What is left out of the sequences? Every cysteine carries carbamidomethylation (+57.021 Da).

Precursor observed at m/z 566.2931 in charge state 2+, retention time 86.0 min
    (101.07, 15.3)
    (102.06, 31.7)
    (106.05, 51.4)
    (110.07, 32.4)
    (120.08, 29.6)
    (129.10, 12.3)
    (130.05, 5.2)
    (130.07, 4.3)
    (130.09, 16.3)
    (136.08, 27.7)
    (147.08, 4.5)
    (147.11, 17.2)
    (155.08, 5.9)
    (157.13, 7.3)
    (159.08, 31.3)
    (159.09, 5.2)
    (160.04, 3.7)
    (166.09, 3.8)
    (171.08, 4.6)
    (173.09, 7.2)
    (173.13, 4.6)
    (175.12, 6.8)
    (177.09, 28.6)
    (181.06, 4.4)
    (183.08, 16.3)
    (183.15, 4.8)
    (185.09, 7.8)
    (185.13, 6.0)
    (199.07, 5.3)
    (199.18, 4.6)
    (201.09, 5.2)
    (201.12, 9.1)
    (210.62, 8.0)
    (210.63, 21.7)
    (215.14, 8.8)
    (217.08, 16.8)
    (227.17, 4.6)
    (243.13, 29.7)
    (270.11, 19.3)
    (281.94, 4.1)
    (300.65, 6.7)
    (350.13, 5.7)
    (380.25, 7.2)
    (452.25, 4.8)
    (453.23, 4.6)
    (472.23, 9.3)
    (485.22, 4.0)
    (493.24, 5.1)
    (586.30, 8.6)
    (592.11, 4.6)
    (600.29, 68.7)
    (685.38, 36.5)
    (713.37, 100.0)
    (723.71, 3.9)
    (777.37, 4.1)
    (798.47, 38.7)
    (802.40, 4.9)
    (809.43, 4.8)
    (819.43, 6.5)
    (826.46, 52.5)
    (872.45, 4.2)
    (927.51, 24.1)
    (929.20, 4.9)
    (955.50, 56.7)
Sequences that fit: {"RWEQLLEAS": "99%"}
Formula: C50H78N14O16
Precursor error: -0.3 ppm
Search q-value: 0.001
Termini: one end was not made by the enzyme
Residues the ladder does not order: R1-E3
What each peak is: 713.37 = b_5, 600.29 = b_4, 955.50 = b_7, 826.46 = b_6, 106.05 = y_1, 798.47 = a_6, 685.38 = a_5, 102.06 = immonium E, 159.08 = y_2-18, 243.13 = internal LE, 177.09 = y_2, 927.51 = a_7, 183.08 = internal EA-18, 101.07 = immonium Q, 472.23 = b_3, 215.14 = internal LE-28, 173.09 = internal EA-28, 300.65 = b_4^2+, 201.09 = internal EA, 159.09 = immonium W, 809.43 = b_6-17, 199.18 = internal LL-28, 227.17 = internal LL

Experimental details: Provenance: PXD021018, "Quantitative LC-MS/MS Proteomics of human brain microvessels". In terms of species, the sample is from Homo sapiens. Protein cleavage by trypsin. Fragmentation by HCD; spectra measured on Q Exactive HF.